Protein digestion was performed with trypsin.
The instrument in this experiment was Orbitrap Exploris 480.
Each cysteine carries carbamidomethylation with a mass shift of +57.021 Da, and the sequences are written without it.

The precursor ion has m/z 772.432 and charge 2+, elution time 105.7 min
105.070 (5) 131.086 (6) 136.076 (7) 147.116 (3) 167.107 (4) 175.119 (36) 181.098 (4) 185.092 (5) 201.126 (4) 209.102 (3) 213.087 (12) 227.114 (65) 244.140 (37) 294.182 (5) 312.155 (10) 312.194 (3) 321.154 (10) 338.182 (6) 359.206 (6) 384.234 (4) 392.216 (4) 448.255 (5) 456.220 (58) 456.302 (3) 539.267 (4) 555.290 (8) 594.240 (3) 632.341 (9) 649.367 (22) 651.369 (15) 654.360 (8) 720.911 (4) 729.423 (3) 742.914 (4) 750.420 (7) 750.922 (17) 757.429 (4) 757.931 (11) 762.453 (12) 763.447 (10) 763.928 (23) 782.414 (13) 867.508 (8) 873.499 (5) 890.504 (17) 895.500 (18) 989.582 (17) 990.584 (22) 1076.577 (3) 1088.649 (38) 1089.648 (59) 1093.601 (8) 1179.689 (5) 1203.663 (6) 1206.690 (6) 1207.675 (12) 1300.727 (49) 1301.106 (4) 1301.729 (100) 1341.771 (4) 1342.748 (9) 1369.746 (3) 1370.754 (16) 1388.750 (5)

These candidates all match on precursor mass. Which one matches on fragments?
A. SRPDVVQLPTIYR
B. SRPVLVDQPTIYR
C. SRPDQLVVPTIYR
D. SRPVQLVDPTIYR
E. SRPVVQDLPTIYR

Selected: A, SRPDVVQLPTIYR.

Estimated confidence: 0.99
Fragment matches:
136.076 → imm. Y
175.119 → y1
185.092 → internal-PD-CO
213.087 → internal-PD
227.114 → b2-NH3
244.140 → b2
294.182 → internal-LPT-H2O
312.155 → internal-PDV
312.194 → internal-LPT
321.154 → y2-NH3
338.182 → y2
448.255 → b8++
456.220 → b4
555.290 → b5
632.341 → y5-NH3
649.367 → y5
654.360 → b6
762.453 → y6
763.928 → prec-NH3++
782.414 → b7
867.508 → a8
890.504 → y7
895.500 → b8
989.582 → y8
990.584 → y8 iso1
1076.577 → b10-NH3
1088.649 → y9
1093.601 → b10
1203.663 → y10
1206.690 → b11
1300.727 → y11
1369.746 → b12